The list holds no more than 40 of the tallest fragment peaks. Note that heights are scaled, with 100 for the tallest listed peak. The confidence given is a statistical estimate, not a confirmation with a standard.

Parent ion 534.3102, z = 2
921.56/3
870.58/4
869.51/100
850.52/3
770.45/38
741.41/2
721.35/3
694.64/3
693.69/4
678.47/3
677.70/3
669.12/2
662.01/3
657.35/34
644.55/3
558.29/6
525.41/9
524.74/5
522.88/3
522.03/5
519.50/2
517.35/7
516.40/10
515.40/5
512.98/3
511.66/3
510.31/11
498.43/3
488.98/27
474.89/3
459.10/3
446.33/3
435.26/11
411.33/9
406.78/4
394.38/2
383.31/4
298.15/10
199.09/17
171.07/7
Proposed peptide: VVVLFYEAK
Confidence: confident, 99%
Mods: none; Chemical formula: C53H82N10O13; Error: -0.4 ppm; Share of listed intensity explained: 69%; Bonds covered: 7 of 8; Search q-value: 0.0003; Order taken from the database: none
Peaks accounted for: y7 = 869.51, y6 = 770.45, y5 = 657.35, b2 = 199.09, y4 = 510.31, y7 2+ = 435.26, b3 = 298.15, b4 = 411.33, precursor-H2O 2+ = 525.41, b5 = 558.29, a4 = 383.31, y7 isotope = 870.58, b6 = 721.35, b7 = 850.52, b8 = 921.56

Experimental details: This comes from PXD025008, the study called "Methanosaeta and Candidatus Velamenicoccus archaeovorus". Conditions of this sample: run type: fraction series; organism: Methanosaeta and Candidatus Velamenicoccus archaeovorus (enrichment culture); material: cells; medium: methanogenic medium with limonene as carbon source; extract: 10 000 S pellet (10kS cells); fraction: gel slice 10. The enzyme used for digestion was trypsin. The peptide ions were fragmented by CID; the mass spectrometer was LTQ Orbitrap Velos. MS2 resolution: low (0.5 m/z tolerance).